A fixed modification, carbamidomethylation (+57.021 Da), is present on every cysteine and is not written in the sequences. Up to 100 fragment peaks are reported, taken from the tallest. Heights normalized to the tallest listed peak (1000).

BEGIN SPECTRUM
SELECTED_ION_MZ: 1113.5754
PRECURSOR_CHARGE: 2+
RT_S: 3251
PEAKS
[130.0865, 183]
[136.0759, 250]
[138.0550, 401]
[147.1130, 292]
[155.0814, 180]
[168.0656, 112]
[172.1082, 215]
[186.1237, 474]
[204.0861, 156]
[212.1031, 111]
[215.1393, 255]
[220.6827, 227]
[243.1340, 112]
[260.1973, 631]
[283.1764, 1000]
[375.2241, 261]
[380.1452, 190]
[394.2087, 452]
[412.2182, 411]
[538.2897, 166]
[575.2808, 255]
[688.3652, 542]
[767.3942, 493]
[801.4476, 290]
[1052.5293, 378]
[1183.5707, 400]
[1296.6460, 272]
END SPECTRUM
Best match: LEPGKEYLIMGLDGATYDLK
Conf.: fairly high, 90%
Also possible: none in contention
Modifications: none | Monoisotopic mass: 2225.1290 Da | Matched intensity: 77% | Bond coverage: 9 of 19 | Protein match: C4a anaphylatoxin (LOC100059239, A0A9L0R7H5) | Protein's organism: Equus caballus
Annotated peaks: 130.0865 y1-NH3, 136.0759 imm. Y, 147.1130 y1, 155.0814 internal-PG, 186.1237 internal-GK, 215.1393 a2, 243.1340 b2, 260.1973 y2, 283.1764 internal-PGK, 375.2241 y3, 380.1452 internal-TYD, 412.2182 internal-EPGK, 538.2897 y4, 575.2808 internal-PGKEY, 688.3652 internal-PGKEYL, 767.3942 y7, 1052.5293 y10, 1183.5707 y11, 1296.6460 y12

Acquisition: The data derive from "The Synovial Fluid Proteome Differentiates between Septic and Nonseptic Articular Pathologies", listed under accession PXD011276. Sample organism: Equus caballus. Conditions of this sample: material: synovial fluid; health: osteoarthritis; extract: ProteoMiner low-abundance protein enrichment, on-bead tryptic digest. Proteins were digested with trypsin. Analysis was carried out on Q Exactive.